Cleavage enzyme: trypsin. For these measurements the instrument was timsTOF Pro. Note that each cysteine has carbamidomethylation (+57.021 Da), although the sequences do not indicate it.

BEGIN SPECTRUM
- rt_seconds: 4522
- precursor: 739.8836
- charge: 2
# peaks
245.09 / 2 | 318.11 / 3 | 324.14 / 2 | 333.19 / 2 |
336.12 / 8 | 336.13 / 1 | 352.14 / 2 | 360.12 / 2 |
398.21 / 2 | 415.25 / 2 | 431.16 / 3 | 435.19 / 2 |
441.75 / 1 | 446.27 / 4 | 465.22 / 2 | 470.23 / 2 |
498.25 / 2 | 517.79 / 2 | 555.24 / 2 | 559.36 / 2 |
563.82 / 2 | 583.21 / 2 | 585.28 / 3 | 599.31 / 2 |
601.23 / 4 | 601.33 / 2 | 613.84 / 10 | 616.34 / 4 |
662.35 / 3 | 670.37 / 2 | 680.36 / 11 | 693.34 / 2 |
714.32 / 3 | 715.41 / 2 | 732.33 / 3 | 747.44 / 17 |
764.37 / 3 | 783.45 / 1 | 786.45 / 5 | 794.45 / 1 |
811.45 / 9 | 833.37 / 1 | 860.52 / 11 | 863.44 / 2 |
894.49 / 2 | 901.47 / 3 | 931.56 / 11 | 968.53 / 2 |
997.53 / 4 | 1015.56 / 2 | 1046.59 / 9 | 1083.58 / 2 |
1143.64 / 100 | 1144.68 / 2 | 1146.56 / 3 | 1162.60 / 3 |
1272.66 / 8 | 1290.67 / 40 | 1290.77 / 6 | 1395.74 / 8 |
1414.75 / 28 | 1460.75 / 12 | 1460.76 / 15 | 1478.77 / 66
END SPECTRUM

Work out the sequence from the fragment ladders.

For precursor m/z 739.8836 and charge 2+: neutral mass 1477.753 Da.

From a start of water plus a proton (19.018), the y ions read from the C-terminal end:
y2 333.19: +314.17 = possibly K + W (order not shown)
y3 446.27: +113.08 = L/I
y4 559.36: +113.09 = L/I
y6 747.44: +188.08 = possibly G + M, or S + T (order not shown)
y7 860.52: +113.08 = L/I
y8 931.56: +71.04 = A
y9 1046.59: +115.03 = D
y10 1143.64: +97.05 = P
y11 1290.67: +147.03 = M(+15.99)
MH+ exceeds the last y ion by 188.09, corresponding to possibly S + T (order not shown)

b series (read from the N-terminus; start 1.007, a proton):
b ion 336.12: +335.11 = an unread stretch
b ion 732.33: +396.21 = an unread stretch
b ion 833.37: +101.04 = T
b ion 1146.56: +313.19 = an unread stretch
What is left from the last b ion to MH+ less water: 314.19 = possibly K + W (order not shown)

Joining the ladders at b 833.37 and y 559.36: 87.04 = S

What the steps support is [188.09 Da]M[+15.9949]PDALTSLL[314.17 Da]; they leave the rest open. Any L could be I.

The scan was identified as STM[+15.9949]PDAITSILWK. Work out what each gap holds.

The gap of 188.09 is ST, calculated 188.080.
The gap of 314.17 is WK, calculated 314.174.
Peptide mass: 1477.749 Da (calculated).

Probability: 0.99
Peak labels:
internal-M[+15.9949]P	245.09
b3-H2O	318.11
y2	333.19
b3	336.12
internal-M[+15.9949]PD	360.12
internal-M[+15.9949]PDA	431.16
y3	446.27
internal-PDAIT	498.25
b6-CH4SO	555.24
y4	559.36
b6-H2O	601.23
b7-H2O	714.32
b7	732.33
y6	747.44
b8	833.37
y7	860.52
y8	931.56
y9	1046.59
y10	1143.64
b11	1146.56
y11-H2O	1272.66
y11	1290.67